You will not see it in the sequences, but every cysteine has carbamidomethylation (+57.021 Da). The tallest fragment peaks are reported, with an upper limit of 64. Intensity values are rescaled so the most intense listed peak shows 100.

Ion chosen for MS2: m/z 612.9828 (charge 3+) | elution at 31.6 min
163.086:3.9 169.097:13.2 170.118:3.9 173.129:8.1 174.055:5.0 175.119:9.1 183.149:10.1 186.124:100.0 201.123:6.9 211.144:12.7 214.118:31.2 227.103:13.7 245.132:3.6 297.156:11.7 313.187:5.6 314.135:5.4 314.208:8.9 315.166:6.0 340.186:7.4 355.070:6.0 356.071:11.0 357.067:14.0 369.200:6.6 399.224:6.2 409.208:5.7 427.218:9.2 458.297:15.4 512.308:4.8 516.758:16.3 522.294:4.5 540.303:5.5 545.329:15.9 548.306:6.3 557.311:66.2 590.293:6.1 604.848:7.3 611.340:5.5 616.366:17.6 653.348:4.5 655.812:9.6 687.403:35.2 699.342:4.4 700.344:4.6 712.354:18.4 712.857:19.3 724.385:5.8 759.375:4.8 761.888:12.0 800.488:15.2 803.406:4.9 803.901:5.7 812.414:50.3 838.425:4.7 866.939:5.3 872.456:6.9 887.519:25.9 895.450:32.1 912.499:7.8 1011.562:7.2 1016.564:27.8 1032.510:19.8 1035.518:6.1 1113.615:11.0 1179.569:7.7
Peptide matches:
1. NVTVLMFHGNAGNIGHR: 99%
Mods: none
Formula: C79H125N27O22S
Error: +2.9 ppm
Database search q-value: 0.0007
Precursor neutral mass: 1835.927 Da
Marked peaks: int VT-CO (173.129), y1 (175.119), a2 (186.124), int VT (201.123), b2 (214.118), int LM (245.132), b3-H2O (297.156), int TVL (314.208), b3 (315.166), y3 (369.200), y10++ (516.758), y11++ (590.293), y6 (653.348), y12++ (655.812), y13++ (712.354), y13++ iso1 (712.857), y7 (724.385), y14++ (761.888), y15-H2O++ (803.406), y15-NH3++ (803.901), y15++ (812.414), y8 (838.425), y9 (895.450), y10 (1032.510), y11 (1179.569)

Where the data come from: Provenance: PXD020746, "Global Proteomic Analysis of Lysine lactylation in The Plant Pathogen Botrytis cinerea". The sample: organism: Botrytis cinerea; strain: B05.10; material: mycelium; genotype: wild type; medium: YEPD; extract: anti-lactyllysine enriched tryptic peptides. The sample was digested using trypsin. Instrument used: Q Exactive HF. Fragmentation used: HCD.